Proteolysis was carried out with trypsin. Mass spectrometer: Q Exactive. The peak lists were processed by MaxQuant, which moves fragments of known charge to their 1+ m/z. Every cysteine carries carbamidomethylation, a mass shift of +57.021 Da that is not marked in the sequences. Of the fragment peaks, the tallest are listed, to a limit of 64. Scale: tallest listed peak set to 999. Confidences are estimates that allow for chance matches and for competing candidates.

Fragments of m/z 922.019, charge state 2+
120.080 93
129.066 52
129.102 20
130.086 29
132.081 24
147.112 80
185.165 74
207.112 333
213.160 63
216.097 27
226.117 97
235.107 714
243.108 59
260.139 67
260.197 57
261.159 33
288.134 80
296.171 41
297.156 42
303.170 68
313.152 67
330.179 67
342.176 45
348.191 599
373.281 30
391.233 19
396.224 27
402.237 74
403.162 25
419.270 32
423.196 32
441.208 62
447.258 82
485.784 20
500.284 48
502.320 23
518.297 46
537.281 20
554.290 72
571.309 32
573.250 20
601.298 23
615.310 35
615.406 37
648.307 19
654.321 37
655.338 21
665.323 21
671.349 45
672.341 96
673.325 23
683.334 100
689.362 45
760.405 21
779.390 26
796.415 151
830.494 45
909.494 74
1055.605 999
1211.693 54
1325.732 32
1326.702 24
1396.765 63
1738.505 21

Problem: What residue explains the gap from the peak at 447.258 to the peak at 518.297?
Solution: The gap is 71.039, which matches alanine (A), residue mass 71.037.

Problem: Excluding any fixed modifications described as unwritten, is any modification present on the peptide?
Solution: The answer is no.

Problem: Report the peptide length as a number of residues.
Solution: Its length is 17 residues.

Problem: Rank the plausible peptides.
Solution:
- SFLVANGVPQSQLELIK (0.99)

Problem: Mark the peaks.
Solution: 147.112 y1 +K | 260.197 y2 +I | 373.281 y3 +L | 502.320 y4 +E | 615.406 y5 +L | 830.494 y7 +SQ | 1055.605 y9 +PQ | 1211.693 y11 +GV | 1325.732 y12 +N | 1396.765 y13 +A | 235.107 b2 +SF | 348.191 b3 +L | 447.258 b4 +V | 518.297 b5 +A | 689.362 b7 +NG | 129.102 y1-H2O | 130.086 y1-NH3 | 330.179 b3-H2O | 500.284 b5-H2O | 615.310 b6-NH3 | 671.349 b7-H2O | 207.112 a2 | 185.165 LV-CO internal | 213.160 LV internal | 216.097 QS internal | 226.117 PQ internal | 243.108 ANG internal | 261.159 FL internal | 313.152 PQS internal | 342.176 VANG internal | 441.208 PQSQ internal | 554.290 PQSQL internal | 683.334 PQSQLE internal | 120.080 Imm-F